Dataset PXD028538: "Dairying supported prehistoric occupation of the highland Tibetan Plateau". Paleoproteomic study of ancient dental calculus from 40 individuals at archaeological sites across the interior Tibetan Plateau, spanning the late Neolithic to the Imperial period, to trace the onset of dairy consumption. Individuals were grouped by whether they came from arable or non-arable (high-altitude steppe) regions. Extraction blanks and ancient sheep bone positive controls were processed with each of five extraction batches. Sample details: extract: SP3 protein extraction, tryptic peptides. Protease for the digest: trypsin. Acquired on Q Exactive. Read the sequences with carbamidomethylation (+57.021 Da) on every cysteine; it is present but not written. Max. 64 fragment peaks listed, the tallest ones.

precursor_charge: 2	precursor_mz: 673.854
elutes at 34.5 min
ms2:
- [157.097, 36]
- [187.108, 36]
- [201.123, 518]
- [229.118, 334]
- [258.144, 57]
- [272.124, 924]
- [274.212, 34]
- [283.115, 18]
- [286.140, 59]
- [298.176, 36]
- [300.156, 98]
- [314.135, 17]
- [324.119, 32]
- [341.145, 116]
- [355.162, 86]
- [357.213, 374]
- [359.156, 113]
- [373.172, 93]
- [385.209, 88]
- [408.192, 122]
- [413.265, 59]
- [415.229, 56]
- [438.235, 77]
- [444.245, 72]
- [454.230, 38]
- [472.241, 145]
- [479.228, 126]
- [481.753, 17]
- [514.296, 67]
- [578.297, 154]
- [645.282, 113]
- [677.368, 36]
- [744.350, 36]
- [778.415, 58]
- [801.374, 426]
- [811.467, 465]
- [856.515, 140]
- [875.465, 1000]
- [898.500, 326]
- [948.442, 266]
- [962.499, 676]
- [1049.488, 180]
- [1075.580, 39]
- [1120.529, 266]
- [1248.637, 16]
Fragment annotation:
* 408.19 = y4
* 479.23 = y5
* 578.30 = y6
* 677.37 = y7
* 778.42 = y8
* 875.47 = y9
* 438.24 = y9^2
* 962.50 = y10
* 481.75 = y10^2
* 1075.58 = y11
* 157.10 = b2
* 272.12 = b3
* 385.21 = b4
* 472.24 = b5
* 415.23 = y5-64
* 514.30 = y6-64
* 811.47 = y9-64
* 898.50 = y10-64
* 454.23 = b5-18
* 357.21 = a4
* 444.25 = a5
* 201.12 = internal-IS
* 229.12 = internal-DI
* 286.14 = internal-GDI
* 298.18 = internal-ISP
* 373.17 = internal-GDIS
Putative IDs:
- VGDISPTVVAGGM[+15.9949]K | very strong, 99%
Matched intensity: 74%
Bonds covered: 9 of 13
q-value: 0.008
Measured neutral mass: 1345.693 Da
Cleavage: one end was not made by the enzyme
Stretches of unproven order: V1-G2, G11-K14